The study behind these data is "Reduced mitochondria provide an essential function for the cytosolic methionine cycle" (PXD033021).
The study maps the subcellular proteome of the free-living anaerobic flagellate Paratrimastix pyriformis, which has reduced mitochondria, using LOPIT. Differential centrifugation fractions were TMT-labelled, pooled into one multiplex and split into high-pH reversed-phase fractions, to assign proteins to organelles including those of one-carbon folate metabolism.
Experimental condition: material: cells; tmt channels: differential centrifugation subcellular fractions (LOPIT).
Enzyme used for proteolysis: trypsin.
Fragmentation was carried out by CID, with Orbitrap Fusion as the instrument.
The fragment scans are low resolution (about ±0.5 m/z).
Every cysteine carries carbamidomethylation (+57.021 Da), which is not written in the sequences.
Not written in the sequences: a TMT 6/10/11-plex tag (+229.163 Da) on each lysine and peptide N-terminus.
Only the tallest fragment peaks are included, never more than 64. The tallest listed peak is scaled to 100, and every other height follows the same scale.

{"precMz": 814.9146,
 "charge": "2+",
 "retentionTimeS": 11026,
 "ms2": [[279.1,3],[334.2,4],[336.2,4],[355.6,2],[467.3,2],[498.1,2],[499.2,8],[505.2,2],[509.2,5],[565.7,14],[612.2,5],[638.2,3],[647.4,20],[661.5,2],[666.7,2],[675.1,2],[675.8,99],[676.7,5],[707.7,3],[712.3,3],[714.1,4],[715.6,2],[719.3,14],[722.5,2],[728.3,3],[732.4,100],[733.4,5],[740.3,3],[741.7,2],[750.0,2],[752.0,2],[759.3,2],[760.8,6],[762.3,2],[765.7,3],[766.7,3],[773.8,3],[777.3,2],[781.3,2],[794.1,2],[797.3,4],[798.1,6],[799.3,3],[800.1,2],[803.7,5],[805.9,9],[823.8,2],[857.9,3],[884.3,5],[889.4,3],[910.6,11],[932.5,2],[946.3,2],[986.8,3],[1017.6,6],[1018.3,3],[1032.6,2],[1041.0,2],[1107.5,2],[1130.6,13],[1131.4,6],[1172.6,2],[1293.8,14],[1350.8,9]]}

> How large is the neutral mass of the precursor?
1627.815 Da, which is the difference m/z − 1.00728 multiplied by 2.

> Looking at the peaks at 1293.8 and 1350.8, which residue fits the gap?
Gap of 57.0 observed, consistent with residue mass 57.0 for glycine (G).

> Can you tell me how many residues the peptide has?
It contains 13 residues.

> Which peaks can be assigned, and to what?
279.1  y2 +LF
336.2  y3 +G
499.2  y4 +Y
612.2  y5 +L
740.3  y7 +GA
910.6  y9 +GL
505.2  b2 +CD
719.3  b4 +DV
889.4  b6 +GL
946.3  b7 +G
1017.6  b8 +A
1130.6  b9 +L
1293.8  b10 +Y
1350.8  b11 +G
805.9  prec-H2O++
1131.4  b9 M+1

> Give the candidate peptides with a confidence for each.
CDDVGLGALYGLF - almost certain

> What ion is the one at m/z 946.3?
The identity of the m/z 946.3 peak is b7: the first 7 residues (CDDVGLG), charge 1+.

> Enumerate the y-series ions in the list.
y2, y3, y4, y5, y7 and y9.